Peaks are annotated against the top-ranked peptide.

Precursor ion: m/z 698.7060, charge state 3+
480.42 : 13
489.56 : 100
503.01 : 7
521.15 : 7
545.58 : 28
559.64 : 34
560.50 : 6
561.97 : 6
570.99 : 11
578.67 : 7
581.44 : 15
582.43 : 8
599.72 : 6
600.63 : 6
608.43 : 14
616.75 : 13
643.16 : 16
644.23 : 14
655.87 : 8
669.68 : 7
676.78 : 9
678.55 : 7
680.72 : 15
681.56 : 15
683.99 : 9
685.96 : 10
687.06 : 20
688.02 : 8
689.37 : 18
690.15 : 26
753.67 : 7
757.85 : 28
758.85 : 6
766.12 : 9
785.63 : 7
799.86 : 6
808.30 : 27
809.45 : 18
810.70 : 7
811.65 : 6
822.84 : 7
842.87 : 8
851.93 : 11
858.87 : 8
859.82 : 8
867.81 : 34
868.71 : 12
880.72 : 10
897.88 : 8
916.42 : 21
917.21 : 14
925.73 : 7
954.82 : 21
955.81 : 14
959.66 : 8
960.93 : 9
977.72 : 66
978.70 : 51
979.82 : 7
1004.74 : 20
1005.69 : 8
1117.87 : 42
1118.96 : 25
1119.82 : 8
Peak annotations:
| m/z | ion |
|---|---|
| 480.42 | y4 |
| 489.56 | y9²⁺ |
| 559.64 | b10²⁺ |
| 570.99 | y10²⁺ |
| 581.44 | y5 |
| 757.85 | b14²⁺ |
| 808.30 | b15²⁺ |
| 851.93 | b16²⁺ |
| 880.72 | y8 |
| 897.88 | b8 |
| 954.82 | b9 |
| 955.81 | b9 isotope |
| 960.93 | b18²⁺ |
| 977.72 | y9 |
| 978.70 | y9 isotope |
| 1117.87 | b10 |
| 1118.96 | b10 isotope |
Match: SLGHLIYIGYPADLTSAFR, probability 99%
Modified residues: none | Error: +0.8 ppm | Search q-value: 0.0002 | Precursor neutral mass: 2093.096 Da | Order not shown by the fragments: S1-I8, A12-L14, A17-F18

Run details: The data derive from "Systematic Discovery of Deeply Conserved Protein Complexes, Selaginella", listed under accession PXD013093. Sampled organism(s): Selaginella moellendorffii. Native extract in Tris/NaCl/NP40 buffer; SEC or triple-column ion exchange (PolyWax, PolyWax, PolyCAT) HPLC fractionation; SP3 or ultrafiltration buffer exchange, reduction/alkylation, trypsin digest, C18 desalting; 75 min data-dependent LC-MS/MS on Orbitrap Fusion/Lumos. The sample: run type: fraction series; material: green tissue; extract: native protein extract, size exclusion chromatography; fraction: SEC fraction 12. The protein sample was treated with trypsin for digestion. Mass spectrometer used: Orbitrap Fusion Lumos. Fragments were measured at unit resolution, so match them within 0.5 m/z.